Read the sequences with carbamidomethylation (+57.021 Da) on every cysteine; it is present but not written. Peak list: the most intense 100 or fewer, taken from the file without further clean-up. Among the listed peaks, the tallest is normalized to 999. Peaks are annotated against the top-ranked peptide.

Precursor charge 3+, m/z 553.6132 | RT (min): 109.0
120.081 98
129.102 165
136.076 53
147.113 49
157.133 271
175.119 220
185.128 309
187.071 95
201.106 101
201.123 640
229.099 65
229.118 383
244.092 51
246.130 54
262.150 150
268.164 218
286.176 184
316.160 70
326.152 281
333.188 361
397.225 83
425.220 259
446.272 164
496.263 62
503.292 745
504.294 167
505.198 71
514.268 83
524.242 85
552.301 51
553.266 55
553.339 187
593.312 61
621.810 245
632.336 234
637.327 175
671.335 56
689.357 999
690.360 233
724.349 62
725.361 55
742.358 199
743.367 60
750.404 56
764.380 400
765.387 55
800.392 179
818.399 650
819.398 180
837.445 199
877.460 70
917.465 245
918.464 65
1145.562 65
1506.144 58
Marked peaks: 175.119 is y(1) +R | 262.150 is y(2) +S | 333.188 is y(3) +A | 446.272 is y(4) +L | 503.292 is y(5) +G | 632.336 is y(6) +E | 689.357 is y(7) +G | 818.399 is y(8) +E | 917.465 is y(9) +V | 1145.562 is y(11) +PM | 621.810 is y(12)++ +P | 185.128 is b(2) +LA | 286.176 is b(3) +T | 514.268 is b(5) +MP | 742.358 is b(7) +PM | 316.160 is y(3)-NH3 | 800.392 is y(8)-H2O | 268.164 is b(3)-H2O | 496.263 is b(5)-H2O | 593.312 is b(6)-H2O | 724.349 is b(7)-H2O | 157.133 is a(2) | 187.071 is internal EG | 201.106 is internal MP-CO | 201.123 is internal VE-CO | 229.099 is internal MP | 229.118 is internal VE | 244.092 is internal GEG | 326.152 is internal MPP | 425.220 is internal PPMV | 504.294 is y(5) 13C | 690.360 is y(7) 13C | 743.367 is b(7) 13C | 819.398 is y(8) 13C | 918.464 is y(9) 13C
Best candidate: LATMPPMVEGEGLASR (99%)
Modified residues: none
Precursor mass error: +0.6 ppm
Matched intensity: 80%
Bonds covered: 13 of 15
Protein match: Ankyrin-2 (Ank2, Q8C8R3)
Organism: Mus musculus
Residues the ladder does not order: L1-A2, P6-M7

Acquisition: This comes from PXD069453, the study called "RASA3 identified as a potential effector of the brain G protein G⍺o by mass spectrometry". The sample is from Mus musculus. Sample details: material: whole brain lysate immunoprecipitate; treatment: anti-Gαo IP, GTPγS; dose: 100 µM nucleotide; extract: gel plug in-gel tryptic digest. The protein sample was treated with trypsin for digestion. Note that the instrument was Q Exactive Plus.